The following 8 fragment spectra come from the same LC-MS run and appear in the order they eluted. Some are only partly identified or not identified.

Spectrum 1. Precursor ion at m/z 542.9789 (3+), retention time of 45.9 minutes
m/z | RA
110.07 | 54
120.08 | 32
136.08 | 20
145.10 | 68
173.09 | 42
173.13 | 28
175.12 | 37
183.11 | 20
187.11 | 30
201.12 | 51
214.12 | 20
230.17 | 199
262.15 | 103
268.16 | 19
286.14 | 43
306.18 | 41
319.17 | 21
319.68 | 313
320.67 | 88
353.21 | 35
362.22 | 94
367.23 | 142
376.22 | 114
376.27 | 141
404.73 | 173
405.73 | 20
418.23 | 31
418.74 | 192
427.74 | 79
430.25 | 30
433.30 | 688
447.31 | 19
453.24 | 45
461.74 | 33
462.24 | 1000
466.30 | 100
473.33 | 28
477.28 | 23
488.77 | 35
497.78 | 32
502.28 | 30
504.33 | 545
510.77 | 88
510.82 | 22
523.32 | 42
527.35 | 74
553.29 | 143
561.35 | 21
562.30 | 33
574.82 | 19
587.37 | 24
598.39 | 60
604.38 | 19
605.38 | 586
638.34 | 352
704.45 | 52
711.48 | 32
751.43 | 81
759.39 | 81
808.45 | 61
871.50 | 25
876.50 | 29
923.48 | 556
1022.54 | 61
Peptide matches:
1. [+229.1629]-HVGDLGN[+0.9840]VTAGK[+229.1629] (prob. 0.99)
PTMs: a TMT 6/10/11-plex tag on the N-terminus, deamidation on N7 and a TMT 6/10/11-plex tag on K12
Error: +0.4 ppm
Bonds covered: 11 of 11
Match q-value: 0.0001
Order not shown by the fragments: none
Peak identities: 462.24 [b(7)++], 433.30 [y(2)+], 605.38 [y(4)+], 923.48 [b(7)+], 504.33 [y(3)+], 638.34 [b(4)+], 319.68 [b(4)++], 230.17 [whole tag], 404.73 [b(6)++], 553.29 [b(9)-H2O++], 367.23 [b(1)+], 376.27 [y(1)+], 376.22 [b(5)++], 466.30 [b(2)+], 751.43 [b(5)+], 145.10 [TA-CO internal], 808.45 [b(6)+], 1022.54 [b(8)+], 110.07 [H immonium], 704.45 [y(5)+], 201.12 [VT internal], 453.24 [b(7)-H2O++], 286.14 [GDL internal], 173.09 [TA internal], 523.32 [b(3)+], 562.30 [b(9)++], 876.50 [y(7)+], 173.13 [VT-CO internal], 587.37 [y(4)-H2O+], 183.11 [VT-H2O internal]

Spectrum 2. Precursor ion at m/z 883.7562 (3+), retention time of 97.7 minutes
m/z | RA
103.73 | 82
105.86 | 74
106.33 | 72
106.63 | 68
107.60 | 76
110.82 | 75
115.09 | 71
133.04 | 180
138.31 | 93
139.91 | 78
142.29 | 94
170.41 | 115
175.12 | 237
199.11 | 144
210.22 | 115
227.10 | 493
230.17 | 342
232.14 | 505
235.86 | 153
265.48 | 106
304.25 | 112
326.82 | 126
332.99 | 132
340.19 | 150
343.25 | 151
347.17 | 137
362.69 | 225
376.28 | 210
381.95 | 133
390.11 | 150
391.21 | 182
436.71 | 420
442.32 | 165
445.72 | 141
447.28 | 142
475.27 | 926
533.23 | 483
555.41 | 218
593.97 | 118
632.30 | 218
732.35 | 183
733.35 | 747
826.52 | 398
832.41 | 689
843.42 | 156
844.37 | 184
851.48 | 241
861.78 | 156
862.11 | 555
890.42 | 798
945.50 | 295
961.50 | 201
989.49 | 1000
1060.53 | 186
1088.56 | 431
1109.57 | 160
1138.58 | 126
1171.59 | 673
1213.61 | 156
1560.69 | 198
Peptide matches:
1. [+229.1629]-SSAPC[+57.0215]TGVVC[+57.0215]DNPEIVTVGEDGR with an M+1 precursor (prob. 0.99)
PTMs: a TMT 6/10/11-plex tag on the N-terminus, carbamidomethylation on C5 and carbamidomethylation on C10
Bonds covered: 14 of 22
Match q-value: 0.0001
Organism: Felis catus
Order not shown by the fragments: S1-A3, P4-C5, T6-G7, C10-N12, P13-E14, G19-E20
Peak identities: 989.49 [b(8)+], 475.27 [b(3)+], 890.42 [b(7)+], 733.35 [y(7)+], 832.41 [y(8)+], 1171.59 [y(11)+], 232.14 [y(2)+], 227.10 [PE internal], 533.23 [y(5)+], 1088.56 [b(9)+], 230.17 [whole tag], 945.50 [y(9)+], 175.12 [y(1)+], 632.30 [y(6)+], 961.50 [a(8)+], 1560.69 [y(14)+], 732.35 [b(5)+], 133.04 [C(cam) immonium], 340.19 [PEI internal], 390.11 [C[+57.0215]DN internal], 199.11 [PE-CO internal], 447.28 [a(3)+], 347.17 [y(3)+]

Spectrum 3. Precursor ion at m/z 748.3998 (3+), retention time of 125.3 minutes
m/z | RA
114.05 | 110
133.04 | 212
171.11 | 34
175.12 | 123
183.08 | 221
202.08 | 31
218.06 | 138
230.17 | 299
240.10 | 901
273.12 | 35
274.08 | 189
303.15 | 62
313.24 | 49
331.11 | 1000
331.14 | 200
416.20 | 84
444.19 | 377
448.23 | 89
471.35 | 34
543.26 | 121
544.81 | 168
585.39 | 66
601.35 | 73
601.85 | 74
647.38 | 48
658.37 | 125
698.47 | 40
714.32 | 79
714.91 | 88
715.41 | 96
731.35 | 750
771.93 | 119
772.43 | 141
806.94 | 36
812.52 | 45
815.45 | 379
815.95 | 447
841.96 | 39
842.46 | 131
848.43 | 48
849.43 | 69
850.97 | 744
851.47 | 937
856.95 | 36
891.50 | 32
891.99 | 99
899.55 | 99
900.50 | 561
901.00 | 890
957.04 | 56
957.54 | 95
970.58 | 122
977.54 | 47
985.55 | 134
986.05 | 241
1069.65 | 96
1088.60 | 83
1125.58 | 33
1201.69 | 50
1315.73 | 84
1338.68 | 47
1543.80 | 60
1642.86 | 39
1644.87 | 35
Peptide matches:
1. [+229.1629]-WEGNQALAERTRDQLAR (prob. 0.35)
Peak identities: 230.17 [whole tag], 842.46 [y(7)-NH3+], 175.12 [y(1)+]

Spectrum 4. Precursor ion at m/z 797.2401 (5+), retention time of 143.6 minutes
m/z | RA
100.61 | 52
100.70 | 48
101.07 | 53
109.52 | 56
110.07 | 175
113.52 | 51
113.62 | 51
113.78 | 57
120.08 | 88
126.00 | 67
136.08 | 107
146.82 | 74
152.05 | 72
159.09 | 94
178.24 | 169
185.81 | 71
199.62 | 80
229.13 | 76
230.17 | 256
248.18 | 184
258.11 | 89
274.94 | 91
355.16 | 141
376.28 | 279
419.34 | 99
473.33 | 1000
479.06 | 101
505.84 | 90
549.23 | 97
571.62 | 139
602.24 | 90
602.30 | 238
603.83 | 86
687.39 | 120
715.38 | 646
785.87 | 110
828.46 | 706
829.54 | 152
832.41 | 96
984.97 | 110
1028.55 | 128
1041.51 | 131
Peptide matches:
1. [+229.1629]-GGEELLPQESTPVAAHLPQNLEAAAATQVAVSVPK[+229.1629] with an M+1 precursor (prob. 0.60)
Peak identities: 473.33 [y(2)+], 828.46 [b(6)+], 715.38 [b(5)+], 376.28 [y(1)+], 230.17 [whole tag], 602.30 [b(4)+], 110.07 [H immonium], 829.54 [y(6)+], 355.16 [PQE internal], 1028.55 [b(18)++], 258.11 [QE internal], 101.07 [Q immonium]

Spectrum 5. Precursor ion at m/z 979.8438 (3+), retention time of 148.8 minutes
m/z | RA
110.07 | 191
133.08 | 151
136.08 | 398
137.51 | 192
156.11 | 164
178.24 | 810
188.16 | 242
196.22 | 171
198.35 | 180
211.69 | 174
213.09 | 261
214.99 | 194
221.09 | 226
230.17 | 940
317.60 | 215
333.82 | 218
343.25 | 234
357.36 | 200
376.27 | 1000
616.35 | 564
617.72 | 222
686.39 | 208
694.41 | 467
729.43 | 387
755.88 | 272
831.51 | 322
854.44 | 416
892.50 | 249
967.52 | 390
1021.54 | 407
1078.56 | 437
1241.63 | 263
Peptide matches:
1. [+229.1629]-TGLDIYEGYGQTETVLIC[+57.0215]GNFK[+229.1629] with an M+1 precursor (prob. 0.90)
PTMs: a TMT 6/10/11-plex tag on the N-terminus, carbamidomethylation on C18 and a TMT 6/10/11-plex tag on K22
Bonds covered: 10 of 21
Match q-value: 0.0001
Organism: Felis catus
Order not shown by the fragments: T1-D4, G10-L16, G19-F21
Peak identities: 376.27 [y(1)+], 230.17 [whole tag], 616.35 [b(4)+], 694.41 [y(4)+], 1078.56 [b(8)+], 854.44 [y(5)+], 1021.54 [b(7)+], 136.08 [Y immonium], 967.52 [y(6)+], 729.43 [b(5)+], 1241.63 [b(9)+], 892.50 [b(6)+], 221.09 [GY internal]

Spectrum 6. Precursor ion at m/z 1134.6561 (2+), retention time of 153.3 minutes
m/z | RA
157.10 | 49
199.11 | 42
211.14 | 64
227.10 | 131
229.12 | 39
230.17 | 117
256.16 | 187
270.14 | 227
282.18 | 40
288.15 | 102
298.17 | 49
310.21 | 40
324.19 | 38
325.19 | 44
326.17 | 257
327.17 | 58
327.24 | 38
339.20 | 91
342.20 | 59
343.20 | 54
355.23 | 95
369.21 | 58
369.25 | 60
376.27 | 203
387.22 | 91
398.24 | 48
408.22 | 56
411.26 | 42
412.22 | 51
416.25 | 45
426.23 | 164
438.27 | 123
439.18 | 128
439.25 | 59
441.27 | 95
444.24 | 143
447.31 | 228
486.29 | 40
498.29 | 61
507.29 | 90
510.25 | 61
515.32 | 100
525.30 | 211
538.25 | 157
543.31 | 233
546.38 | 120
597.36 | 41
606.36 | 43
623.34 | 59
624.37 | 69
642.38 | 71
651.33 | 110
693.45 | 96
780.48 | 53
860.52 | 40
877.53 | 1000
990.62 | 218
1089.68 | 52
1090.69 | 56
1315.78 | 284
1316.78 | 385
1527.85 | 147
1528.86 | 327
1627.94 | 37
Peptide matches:
1. SSLVGVVVPDPEVLPSFVAK[+229.1629] (prob. 0.99)
PTMs: a TMT 6/10/11-plex tag on K20
Error: -0.1 ppm
Bonds covered: 15 of 19
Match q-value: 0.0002
Organism: Felis catus
Order not shown by the fragments: S1-L3, P9-D10, P11-E12
Peak identities: 877.53 [y(6)+], 1316.78 [y(10)+ isotope], 1315.78 [y(10)+], 326.17 [PEV internal], 543.31 [b(6)+], 447.31 [y(2)+], 270.14 [b(3)-H2O+], 990.62 [y(7)+], 525.30 [b(6)-H2O+], 376.27 [y(1)+], 256.16 [VGV internal], 426.23 [b(5)-H2O+], 538.25 [PDPEV internal], 1527.85 [y(12)+], 444.24 [b(5)+], 227.10 [PE internal], 439.18 [PDPE internal], 546.38 [y(3)+], 230.17 [whole tag], 651.33 [PDPEVL internal], 288.15 [b(3)+], 515.32 [a(6)+], 693.45 [y(4)+], 355.23 [VGVV internal], 387.22 [b(4)+], 642.38 [b(7)+], 624.37 [b(7)-H2O+], 211.14 [LP internal], 369.25 [LVGV internal], 342.20 [EVL internal], 439.25 [PEVL internal], 623.34 [PEVLPS internal], 369.21 [b(4)-H2O+], 1090.69 [y(8)+ isotope], 780.48 [y(5)+], 1089.68 [y(8)+], 157.10 [VG internal], 298.17 [LPS internal], 416.25 [a(5)+], 199.11 [PE-CO internal], 310.21 [VLP internal], 229.12 [EV internal], 324.19 [EVL-H2O internal]

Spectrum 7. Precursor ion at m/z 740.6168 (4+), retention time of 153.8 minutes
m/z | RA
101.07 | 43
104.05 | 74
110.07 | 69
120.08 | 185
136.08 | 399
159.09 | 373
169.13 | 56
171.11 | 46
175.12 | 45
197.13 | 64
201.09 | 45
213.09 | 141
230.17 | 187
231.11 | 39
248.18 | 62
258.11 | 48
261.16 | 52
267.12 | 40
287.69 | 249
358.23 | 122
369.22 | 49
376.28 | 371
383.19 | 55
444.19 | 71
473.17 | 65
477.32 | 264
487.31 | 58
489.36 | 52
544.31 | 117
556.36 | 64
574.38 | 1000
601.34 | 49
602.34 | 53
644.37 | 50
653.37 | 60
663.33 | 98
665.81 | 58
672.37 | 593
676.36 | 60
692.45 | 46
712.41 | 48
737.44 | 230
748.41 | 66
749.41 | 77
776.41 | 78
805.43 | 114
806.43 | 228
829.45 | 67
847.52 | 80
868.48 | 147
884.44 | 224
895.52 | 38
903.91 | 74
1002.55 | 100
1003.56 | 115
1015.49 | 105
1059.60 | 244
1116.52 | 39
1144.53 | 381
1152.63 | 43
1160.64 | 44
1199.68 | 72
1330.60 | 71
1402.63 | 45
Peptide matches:
1. [+229.1629]-QWQPDMEWAEQFGGAVMYPTK[+229.1629] with an M+2 precursor (prob. 0.99)
PTMs: a TMT 6/10/11-plex tag on the N-terminus and a TMT 6/10/11-plex tag on K21
Bonds covered: 13 of 20
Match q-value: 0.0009
Organism: Felis catus
Order not shown by the fragments: P4-D5, A9-F12, G13-V16
Peak identities: 574.38 [y(3)+], 672.37 [b(3)+], 136.08 [Y immonium], 1144.53 [b(7)+], 159.09 [W immonium], 376.28 [y(1)+], 477.32 [y(2)+], 287.69 [y(3)++], 737.44 [y(4)+], 884.44 [b(5)+], 230.17 [whole tag], 120.08 [F immonium], 868.48 [y(5)+], 213.09 [PD internal], 358.23 [b(1)+], 544.31 [b(2)+], 1015.49 [b(6)+], 104.05 [M immonium], 1330.60 [b(8)+], 473.17 [PDME internal], 556.36 [y(3)-H2O+], 644.37 [a(3)+], 369.22 [y(4)++], 258.11 [EQ internal], 171.11 [AV internal], 201.09 [AE internal], 1152.63 [y(9)+], 101.07 [Q immonium]

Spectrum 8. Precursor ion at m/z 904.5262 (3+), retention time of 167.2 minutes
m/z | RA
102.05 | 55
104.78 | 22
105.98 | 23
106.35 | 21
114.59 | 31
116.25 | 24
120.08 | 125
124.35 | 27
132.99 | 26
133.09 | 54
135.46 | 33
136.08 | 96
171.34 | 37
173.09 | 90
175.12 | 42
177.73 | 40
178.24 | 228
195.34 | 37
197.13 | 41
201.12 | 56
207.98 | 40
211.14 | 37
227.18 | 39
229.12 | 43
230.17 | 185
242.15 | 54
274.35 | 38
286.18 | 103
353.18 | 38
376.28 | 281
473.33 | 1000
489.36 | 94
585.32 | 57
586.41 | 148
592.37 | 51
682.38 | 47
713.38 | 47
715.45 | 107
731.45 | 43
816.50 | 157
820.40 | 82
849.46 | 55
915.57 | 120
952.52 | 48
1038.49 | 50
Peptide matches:
1. TALLDAAGVASLLTTAEVVVTEIPK[+229.1629] (prob. 0.90)
PTMs: a TMT 6/10/11-plex tag on K25
Error: -0.1 ppm
Bonds covered: 10 of 24
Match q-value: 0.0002
Organism: Felis catus
Order not shown by the fragments: T1-A2, L4-A6, A7-G8, V9-V19
Peak identities: 473.33 [y(2)+], 376.28 [y(1)+], 230.17 [whole tag], 816.50 [y(5)+], 586.41 [y(3)+], 915.57 [y(6)+], 715.45 [y(4)+], 286.18 [b(3)+], 173.09 [b(2)+], 585.32 [b(6)+], 201.12 [SL internal], 102.05 [E immonium], 713.38 [b(8)+], 229.12 [LD internal], 227.18 [LL internal], 211.14 [IP internal]

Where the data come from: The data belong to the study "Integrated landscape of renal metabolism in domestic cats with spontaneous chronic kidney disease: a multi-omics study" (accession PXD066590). Sample: Felis catus. Experimental condition: material: kidney cortex. Digestion of the proteins employed trypsin. The experiment used Orbitrap Fusion Lumos as its mass spectrometer.